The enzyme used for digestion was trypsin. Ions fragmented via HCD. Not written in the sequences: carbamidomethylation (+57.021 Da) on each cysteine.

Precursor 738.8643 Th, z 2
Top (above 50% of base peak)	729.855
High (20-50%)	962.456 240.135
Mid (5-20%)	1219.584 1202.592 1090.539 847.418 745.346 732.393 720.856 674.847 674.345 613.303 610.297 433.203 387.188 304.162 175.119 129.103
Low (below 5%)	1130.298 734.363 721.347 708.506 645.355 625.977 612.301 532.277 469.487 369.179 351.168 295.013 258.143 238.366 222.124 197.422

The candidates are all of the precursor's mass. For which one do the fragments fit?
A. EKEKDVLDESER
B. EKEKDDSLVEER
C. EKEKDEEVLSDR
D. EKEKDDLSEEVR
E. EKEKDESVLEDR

The peptide is EKEKDDSLVEER (B).

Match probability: 99%
Fragment matches: y1+ at 175.119, b2-H2O+ at 240.135, b2+ at 258.143, y2+ at 304.162, b3-H2O+ at 369.179, b3+ at 387.188, y3+ at 433.203, y4+ at 532.277, y10++ at 610.297, b5-H2O+ at 612.301, y5+ at 645.355, y11++ at 674.345, y11++ M+1 at 674.847, parent-H2O++ at 729.855, y6+ at 732.393, b6+ at 745.346, y7+ at 847.418, y8+ at 962.456, y9+ at 1090.539, y10+ at 1219.584